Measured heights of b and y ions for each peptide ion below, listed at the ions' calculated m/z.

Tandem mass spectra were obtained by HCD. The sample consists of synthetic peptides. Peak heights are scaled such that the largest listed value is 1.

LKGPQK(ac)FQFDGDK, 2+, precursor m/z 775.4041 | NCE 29
147.113 0.210 [y1]
242.186 0.310 [b2]
262.140 0.080 [y2]
299.208 0.050 [b3]
319.161 0.470 [y3]
434.188 0.150 [y4]
524.319 0.030 [b5]
581.257 0.240 [y5]
626.304 0.350 [y10++]
654.815 0.650 [y11++]
694.425 0.100 [b6]
702.351 0.060 [b12++]
709.315 0.200 [y6]
718.862 0.640 [y12++]
841.493 0.080 [b7]
856.384 0.390 [y7]
969.552 0.090 [b8]
1026.489 0.260 [y8]
1116.620 0.050 [b9]
1154.548 0.060 [y9]
1231.647 0.210 [b10]
1251.600 0.250 [y10]
1308.622 1.000 [y11]
1403.695 0.090 [b12]

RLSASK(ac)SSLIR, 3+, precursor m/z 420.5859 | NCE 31
175.119 0.220 [y1]
270.192 0.020 [b2]
288.203 0.170 [y2]
357.224 0.060 [b3]
373.232 0.020 [y6++]
386.719 0.020 [b7++]
401.287 0.210 [y3]
428.262 0.220 [b4]
488.319 0.530 [y4]
515.294 0.280 [b5]
575.351 1.000 [y5]
685.399 0.130 [b6]
745.457 0.070 [y6]
772.431 0.020 [b7]
832.489 0.020 [y7]

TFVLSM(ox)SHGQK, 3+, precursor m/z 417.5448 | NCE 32
147.113 0.310 [y1]
235.130 0.020 [y4++]
249.123 0.760 [b2]
275.171 0.040 [y2]
278.646 0.020 [y5++]
332.193 0.340 [y3]
348.192 0.050 [b3]
352.163 0.120 [y6++]
395.679 0.610 [y7++]
452.221 0.590 [y8++]
469.252 0.230 [y4]
501.755 0.150 [y9++]
556.284 0.420 [y5]
575.290 0.020 [y10++]
703.319 0.210 [y6]
790.351 1.000 [y7]
903.435 0.260 [y8]

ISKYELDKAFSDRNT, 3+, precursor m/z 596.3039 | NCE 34
120.066 0.030 [y1]
201.123 0.120 [b2]
234.108 0.020 [y2]
329.218 0.030 [b3]
370.172 0.020 [y6++]
390.210 0.270 [y3]
425.221 0.010 [b7++]
469.738 0.130 [y8++]
489.269 0.020 [b8++]
492.282 0.080 [b4]
505.237 0.110 [y4]
524.787 0.020 [b9++]
527.252 0.070 [y9++]
583.794 0.130 [y10++]
592.269 0.620 [y5]
621.324 0.120 [b5]
648.315 0.190 [y11++]
699.351 0.030 [b12++]
729.847 0.590 [y12++]
734.408 0.040 [b6]
739.337 1.000 [y6]
793.894 0.240 [y13++]
810.374 0.870 [y7]
837.410 0.530 [y14++]
849.435 0.060 [b7]
938.469 0.270 [y8]
977.530 0.020 [b8]
1048.567 0.010 [b9]
1053.496 0.260 [y9]
1166.580 0.160 [y10]
1295.623 0.100 [y11]
1458.686 0.070 [y12]

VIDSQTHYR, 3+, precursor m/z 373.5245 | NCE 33
175.119 0.830 [y1]
213.160 0.060 [b2]
238.124 0.130 [y3++]
288.648 0.070 [y4++]
338.182 0.560 [y2]
396.193 0.130 [y6++]
453.707 0.130 [y7++]
475.241 0.620 [y3]
576.289 1.000 [y4]
704.347 0.260 [y5]
791.379 0.390 [y6]
906.406 0.400 [y7]

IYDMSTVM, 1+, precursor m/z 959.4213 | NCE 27
249.127 0.070 [y2]
277.155 0.100 [b2]
350.174 0.020 [y3]
392.182 1.000 [b3]
437.206 0.030 [y4]
523.222 0.190 [b4]
610.254 0.070 [b5]
711.302 0.090 [b6]
810.370 0.060 [b7]

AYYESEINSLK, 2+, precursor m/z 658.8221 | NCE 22
147.113 0.080 [y1]
235.108 1.000 [b2]
260.197 0.040 [y2]
347.229 0.100 [y3]
398.171 0.360 [b3]
461.272 0.190 [y4]
527.214 0.210 [b4]
541.772 0.990 [y9++]
574.356 0.180 [y5]
623.304 0.170 [y10++]
703.398 0.180 [y6]
743.288 0.050 [b6]
790.430 0.790 [y7]
856.372 0.040 [b7]
919.473 0.620 [y8]
970.415 0.010 [b8]
1057.447 0.010 [b9]
1082.536 1.000 [y9]

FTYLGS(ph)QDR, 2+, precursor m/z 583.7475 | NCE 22
175.119 0.070 [y1]
249.123 0.670 [b2]
290.146 0.050 [y2]
412.187 0.400 [b3]
418.204 0.060 [y3]
459.689 0.990 [y7++]
510.213 0.190 [y8++]
525.271 0.220 [b4]
582.292 0.040 [b5]
585.203 0.120 [y4]
642.224 0.910 [y5]
755.308 0.710 [y6]
918.372 1.000 [y7]
1019.419 0.120 [y8]

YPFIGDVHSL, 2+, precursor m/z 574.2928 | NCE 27
110.071 0.070 [immonium H]
132.102 0.030 [y1]
219.134 0.090 [y2]
261.123 0.240 [b2]
356.193 0.120 [y3]
408.192 0.180 [b3]
444.235 0.040 [y8++]
455.261 0.150 [y4]
465.229 0.200 [b8++]
492.761 1.000 [y9++]
508.745 0.190 [b9++]
521.276 0.100 [b4]
570.288 0.030 [y5]
627.310 0.470 [y6]
693.324 0.100 [b6]
740.394 0.320 [y7]
792.393 0.080 [b7]
887.462 0.490 [y8]
929.452 0.050 [b8]
984.515 0.120 [y9]